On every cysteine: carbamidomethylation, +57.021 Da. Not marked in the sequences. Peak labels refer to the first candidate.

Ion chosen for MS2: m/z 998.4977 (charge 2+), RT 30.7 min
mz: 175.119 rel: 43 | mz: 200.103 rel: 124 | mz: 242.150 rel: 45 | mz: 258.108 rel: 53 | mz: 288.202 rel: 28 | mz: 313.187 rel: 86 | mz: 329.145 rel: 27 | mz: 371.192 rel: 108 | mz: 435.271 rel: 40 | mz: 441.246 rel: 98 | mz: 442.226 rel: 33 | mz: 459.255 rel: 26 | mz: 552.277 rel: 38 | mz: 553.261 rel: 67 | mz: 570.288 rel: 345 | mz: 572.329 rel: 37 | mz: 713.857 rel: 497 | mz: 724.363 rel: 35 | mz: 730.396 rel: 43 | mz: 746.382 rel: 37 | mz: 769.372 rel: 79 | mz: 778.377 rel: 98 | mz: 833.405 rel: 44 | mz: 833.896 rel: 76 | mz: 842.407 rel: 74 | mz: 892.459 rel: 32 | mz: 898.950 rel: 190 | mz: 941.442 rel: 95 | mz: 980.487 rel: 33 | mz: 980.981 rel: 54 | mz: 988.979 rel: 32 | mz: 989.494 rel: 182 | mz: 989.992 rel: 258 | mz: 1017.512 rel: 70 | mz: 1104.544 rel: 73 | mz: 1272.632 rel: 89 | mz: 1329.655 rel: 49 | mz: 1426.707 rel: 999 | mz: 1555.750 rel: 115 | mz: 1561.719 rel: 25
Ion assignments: y1 +R (175.119) | y2 +L (288.202) | y3 +F (435.271) | y4 +H (572.329) | y6 +SA (730.396) | y9 +GTE (1017.512) | y10 +S (1104.544) | y12 +PA (1272.632) | y13 +G (1329.655) | y14 +P (1426.707) | y14^2 (713.857) | y15 +E (1555.750) | y15^2 (778.377) | y16^2 +Q (842.407) | y17^2 +L (898.950) | b2 +AQ (200.103) | b3 +L (313.187) | b4 +Q (441.246) | b5 +E (570.288) | b7 +PG (724.363) | b9 +PA (892.459) | b16 (1561.719) | y15-18^2 (769.372) | y16-18^2 (833.405) | y16-17^2 (833.896) | b5-18 (552.277) | b5-17 (553.261) | precursor-18^2 (989.494) | precursor-17^2 (989.992) | internal QL (242.150) | internal QE (258.108) | internal LQE (371.192)
Match: AQLQEPGPASGTESAHFLR 0.99
Calculated mass: 1994.9810 Da; Observed mass: 1994.981 Da; Residues the ladder does not order: A1-Q2, P8-A9, G11-E13, S14-A15

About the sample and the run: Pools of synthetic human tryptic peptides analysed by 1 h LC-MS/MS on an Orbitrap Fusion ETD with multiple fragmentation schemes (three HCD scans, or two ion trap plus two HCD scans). MS2 fragmentation method: HCD. Sample: chemically synthesised peptides.